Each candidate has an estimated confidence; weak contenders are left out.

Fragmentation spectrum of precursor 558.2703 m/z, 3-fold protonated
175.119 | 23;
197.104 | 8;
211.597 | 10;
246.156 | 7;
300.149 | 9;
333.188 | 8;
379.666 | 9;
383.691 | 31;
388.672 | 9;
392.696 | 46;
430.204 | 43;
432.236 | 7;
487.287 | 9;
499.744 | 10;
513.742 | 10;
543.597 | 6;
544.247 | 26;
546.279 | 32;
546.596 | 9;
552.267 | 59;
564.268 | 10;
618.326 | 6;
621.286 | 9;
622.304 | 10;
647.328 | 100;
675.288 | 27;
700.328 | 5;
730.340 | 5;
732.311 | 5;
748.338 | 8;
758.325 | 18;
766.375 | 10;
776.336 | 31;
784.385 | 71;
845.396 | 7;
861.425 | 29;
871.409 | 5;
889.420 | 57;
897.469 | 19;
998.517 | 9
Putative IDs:
* GRTN[+0.9840]NMTLHTNWAR, 98%
Molecular formula: C69H109N25O22S; Theoretical neutral mass: 1671.7900 Da; Precursor error: -0.5 ppm; Matched intensity: 90%; Bond coverage: 11 of 13; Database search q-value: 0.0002; Species: Cupriavidus necator
Peaks accounted for: 647.328 -> y5 | 784.385 -> y6 | 552.267 -> p-H2O+++ | 889.420 -> b8 | 392.696 -> y6++ | 430.204 -> b4 | 546.279 -> y4 | 383.691 -> y6-H2O++ | 776.336 -> b7 | 861.425 -> a8 | 675.288 -> b6 | 544.247 -> b5 | 175.119 -> y1 | 897.469 -> y7 | 758.325 -> b7-H2O | 564.268 -> b10++ | 622.304 -> y10++ | 766.375 -> y6-H2O | 513.742 -> b9++ | 998.517 -> y8 | 621.286 -> b11++ | 388.672 -> b7++ | 379.666 -> b7-H2O++ | 197.104 -> b2-NH3 | 748.338 -> a7 | 432.236 -> y3 | 246.156 -> y2 | 730.340 -> y12++ | 871.409 -> b8-H2O

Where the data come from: The sample material stems from Cupriavidus necator H16. Enzyme used for proteolysis: trypsin. Fragmentation by HCD; spectra measured on Q Exactive HF.